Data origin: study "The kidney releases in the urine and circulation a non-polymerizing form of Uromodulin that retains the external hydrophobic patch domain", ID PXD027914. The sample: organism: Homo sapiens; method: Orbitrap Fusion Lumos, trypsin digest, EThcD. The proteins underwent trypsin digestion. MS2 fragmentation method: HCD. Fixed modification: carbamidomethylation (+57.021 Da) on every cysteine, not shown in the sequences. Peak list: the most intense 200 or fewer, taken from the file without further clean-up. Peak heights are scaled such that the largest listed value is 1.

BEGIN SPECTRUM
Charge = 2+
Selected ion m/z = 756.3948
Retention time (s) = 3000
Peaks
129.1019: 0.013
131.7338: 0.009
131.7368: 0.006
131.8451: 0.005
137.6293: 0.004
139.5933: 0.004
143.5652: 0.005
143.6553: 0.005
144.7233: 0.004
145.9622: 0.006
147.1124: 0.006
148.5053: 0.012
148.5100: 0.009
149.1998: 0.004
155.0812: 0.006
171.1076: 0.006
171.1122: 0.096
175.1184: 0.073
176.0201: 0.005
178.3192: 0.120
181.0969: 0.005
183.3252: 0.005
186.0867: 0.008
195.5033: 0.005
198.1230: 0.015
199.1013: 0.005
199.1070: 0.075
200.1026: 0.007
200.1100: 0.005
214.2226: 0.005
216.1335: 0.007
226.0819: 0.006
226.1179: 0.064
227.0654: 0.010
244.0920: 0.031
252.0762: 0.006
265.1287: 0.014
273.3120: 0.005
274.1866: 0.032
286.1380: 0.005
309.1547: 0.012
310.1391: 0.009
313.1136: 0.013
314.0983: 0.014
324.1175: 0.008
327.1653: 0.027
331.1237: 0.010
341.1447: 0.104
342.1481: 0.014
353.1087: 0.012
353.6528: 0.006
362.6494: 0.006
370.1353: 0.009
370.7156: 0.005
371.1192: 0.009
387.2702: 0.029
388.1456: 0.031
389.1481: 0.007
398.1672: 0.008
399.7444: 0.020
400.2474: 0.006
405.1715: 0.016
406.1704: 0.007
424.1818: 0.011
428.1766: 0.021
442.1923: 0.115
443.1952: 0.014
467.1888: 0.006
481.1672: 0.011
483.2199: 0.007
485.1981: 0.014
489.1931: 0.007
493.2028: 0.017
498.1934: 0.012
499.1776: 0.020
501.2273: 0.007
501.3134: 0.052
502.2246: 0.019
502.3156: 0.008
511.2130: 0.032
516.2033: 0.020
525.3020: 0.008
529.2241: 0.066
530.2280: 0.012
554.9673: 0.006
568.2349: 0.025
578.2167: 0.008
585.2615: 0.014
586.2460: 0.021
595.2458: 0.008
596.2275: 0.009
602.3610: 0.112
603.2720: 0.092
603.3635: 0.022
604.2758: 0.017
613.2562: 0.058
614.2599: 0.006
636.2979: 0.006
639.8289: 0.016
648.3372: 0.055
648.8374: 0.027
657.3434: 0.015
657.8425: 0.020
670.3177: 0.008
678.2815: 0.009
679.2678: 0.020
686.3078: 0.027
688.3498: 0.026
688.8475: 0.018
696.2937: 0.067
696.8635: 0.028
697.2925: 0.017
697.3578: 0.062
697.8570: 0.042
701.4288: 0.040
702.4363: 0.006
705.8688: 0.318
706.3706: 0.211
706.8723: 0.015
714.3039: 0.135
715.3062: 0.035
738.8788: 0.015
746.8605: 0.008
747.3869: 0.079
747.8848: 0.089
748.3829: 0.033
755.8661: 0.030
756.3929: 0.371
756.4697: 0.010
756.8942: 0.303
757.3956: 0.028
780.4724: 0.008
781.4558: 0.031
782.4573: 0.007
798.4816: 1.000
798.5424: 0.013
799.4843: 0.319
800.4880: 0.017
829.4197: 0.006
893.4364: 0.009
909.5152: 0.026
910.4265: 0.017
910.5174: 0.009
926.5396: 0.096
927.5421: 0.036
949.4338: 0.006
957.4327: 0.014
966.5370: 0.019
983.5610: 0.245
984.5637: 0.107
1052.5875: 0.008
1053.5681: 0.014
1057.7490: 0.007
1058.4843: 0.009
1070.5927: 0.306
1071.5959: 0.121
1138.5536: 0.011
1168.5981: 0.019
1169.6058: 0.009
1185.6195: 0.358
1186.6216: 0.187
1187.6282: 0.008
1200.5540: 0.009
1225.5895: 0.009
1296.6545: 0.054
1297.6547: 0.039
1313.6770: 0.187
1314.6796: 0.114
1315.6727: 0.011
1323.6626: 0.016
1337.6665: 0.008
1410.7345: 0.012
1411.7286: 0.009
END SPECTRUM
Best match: TPQDSGQPVTNLVR (confidence 99%)
Modified residues: none
Chemical formula: C63H106N20O23
Calculated mass: 1510.7740 Da
Share of listed intensity explained: 88%
Backbone bonds with an ion: 13 of 13
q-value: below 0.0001
Observed mass: 1510.775 Da
Order not fixed by the main ion series: none
What each peak is: 175.1184 = y(1), 274.1866 = y(2), 387.2702 = y(3), 501.3134 = y(4), 602.3610 = y(5), 701.4288 = y(6), 798.4816 = y(7), 399.7444 = y(7)^2+, 926.5396 = y(8), 983.5610 = y(9), 1070.5927 = y(10), 1185.6195 = y(11), 1313.6770 = y(12), 657.3434 = y(12)^2+, 1410.7345 = y(13), 705.8688 = y(13)^2+, 199.1070 = b(2), 327.1653 = b(3), 442.1923 = b(4), 529.2241 = b(5), 586.2460 = b(6), 714.3039 = b(7), 910.4265 = b(9), 1337.6665 = b(13), 780.4724 = y(7)-H2O, 781.4558 = y(7)-NH3, 909.5152 = y(8)-NH3, 966.5370 = y(9)-NH3, 1052.5875 = y(10)-H2O, 1053.5681 = y(10)-NH3, 1168.5981 = y(11)-NH3, 1296.6545 = y(12)-NH3, 648.3372 = y(12)-H2O^2+, 696.8635 = y(13)-H2O^2+, 697.3578 = y(13)-NH3^2+, 181.0969 = b(2)-H2O, 309.1547 = b(3)-H2O, 310.1391 = b(3)-NH3, 424.1818 = b(4)-H2O, 511.2130 = b(5)-H2O, 568.2349 = b(6)-H2O, 696.2937 = b(7)-H2O, 171.1122 = a(2), 501.2273 = a(5), 686.3078 = a(7), 747.3869 = parent-H2O^2+, 747.8848 = parent-NH3^2+, 756.3929 = parent^2+, 186.0867 = GQ internal, 198.1230 = PQ-CO internal, 226.1179 = PQ internal, 244.0920 = QD internal, 313.1136 = QDS-H2O internal, 331.1237 = QDS internal, 341.1447 = PQD internal, 388.1456 = QDSG internal, 428.1766 = PQDS internal, 485.1981 = PQDSG internal, 525.3020 = PVTNL internal, 613.2562 = PQDSGQ internal, 200.1100 = b(2) M+1, 342.1481 = PQD internal M+1, 389.1481 = QDSG internal M+1, 400.2474 = y(7)^2+ M+1, 443.1952 = b(4) M+1, 502.3156 = y(4) M+1, 530.2280 = b(5) M+1, 603.3635 = y(5) M+1, 614.2599 = PQDSGQ internal M+1, 648.8374 = y(12)-H2O^2+ M+1, 657.8425 = y(12)^2+ M+1, 697.2925 = b(7)-H2O M+1, 697.8570 = y(13)-NH3^2+ M+1, 702.4363 = y(6) M+1, 706.3706 = y(13)^2+ M+1, 706.8723 = y(13)^2+ M+2, 715.3062 = b(7) M+1, 748.3829 = parent-NH3^2+ M+1, 756.8942 = parent^2+ M+1, 757.3956 = parent^2+ M+2, 782.4573 = y(7)-NH3 M+1, 799.4843 = y(7) M+1, 800.4880 = y(7) M+2, 910.5174 = y(8)-NH3 M+1, 927.5421 = y(8) M+1, 984.5637 = y(9) M+1, 1071.5959 = y(10) M+1, 1169.6058 = y(11)-NH3 M+1, 1186.6216 = y(11) M+1, 1187.6282 = y(11) M+2, 1297.6547 = y(12)-NH3 M+1, 1314.6796 = y(12) M+1, 1315.6727 = y(12) M+2, 1411.7286 = y(13) M+1